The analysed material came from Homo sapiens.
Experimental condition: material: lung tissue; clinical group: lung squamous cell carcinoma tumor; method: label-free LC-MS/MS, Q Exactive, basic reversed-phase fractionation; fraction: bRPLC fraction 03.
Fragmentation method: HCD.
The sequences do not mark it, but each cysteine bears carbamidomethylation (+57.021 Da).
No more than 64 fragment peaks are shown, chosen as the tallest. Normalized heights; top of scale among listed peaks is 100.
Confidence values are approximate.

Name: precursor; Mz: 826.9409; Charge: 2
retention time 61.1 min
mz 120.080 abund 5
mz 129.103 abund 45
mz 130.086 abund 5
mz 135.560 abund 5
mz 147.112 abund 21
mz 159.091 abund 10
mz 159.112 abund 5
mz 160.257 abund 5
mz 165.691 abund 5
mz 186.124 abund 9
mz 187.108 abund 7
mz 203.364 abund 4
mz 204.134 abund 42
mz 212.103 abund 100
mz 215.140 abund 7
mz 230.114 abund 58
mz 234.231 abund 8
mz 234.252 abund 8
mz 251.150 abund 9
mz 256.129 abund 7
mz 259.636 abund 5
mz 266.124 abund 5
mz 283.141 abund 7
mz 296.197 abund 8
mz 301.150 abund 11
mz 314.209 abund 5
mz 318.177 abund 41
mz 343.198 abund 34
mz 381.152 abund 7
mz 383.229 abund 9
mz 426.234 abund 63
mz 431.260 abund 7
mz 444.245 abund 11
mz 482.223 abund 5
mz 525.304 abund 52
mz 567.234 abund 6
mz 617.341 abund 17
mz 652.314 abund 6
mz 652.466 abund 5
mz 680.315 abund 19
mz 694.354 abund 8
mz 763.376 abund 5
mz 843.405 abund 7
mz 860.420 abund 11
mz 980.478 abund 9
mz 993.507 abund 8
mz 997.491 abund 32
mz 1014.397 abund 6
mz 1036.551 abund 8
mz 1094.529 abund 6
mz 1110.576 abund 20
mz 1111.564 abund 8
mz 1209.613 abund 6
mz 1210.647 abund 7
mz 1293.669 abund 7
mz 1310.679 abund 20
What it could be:
- [Carbamyl]-SVLTVLHQDWLNGK	very strong, 99%
PTMs: carbamylation on the N-terminus
Backbone bonds with an ion: 11 of 13
Residues whose order the peaks leave open: S1-V2, Q8-D9
Ions assigned: 129.103 (y1-H2O); 130.086 (y1-NH3); 147.112 (y1); 159.091 (Imm-W); 186.124 (y2-H2O); 187.108 (y2-NH3); 204.134 (y2); 212.103 (b2-H2O); 215.140 (internal LT); 230.114 (b2); 251.150 (internal LH); 266.124 (internal HQ); 296.197 (internal VLT-H2O); 301.150 (y3-NH3); 314.209 (internal VLT); 318.177 (y3); 343.198 (b3); 381.152 (internal HQD); 426.234 (b4-H2O); 431.260 (y4); 444.245 (b4); 525.304 (b5-H2O); 567.234 (internal HQDW); 617.341 (y5); 843.405 (y7-NH3); 860.420 (y7); 997.491 (y8); 1036.551 (b9); 1110.576 (y9); 1293.669 (y11-NH3); 1310.679 (y11)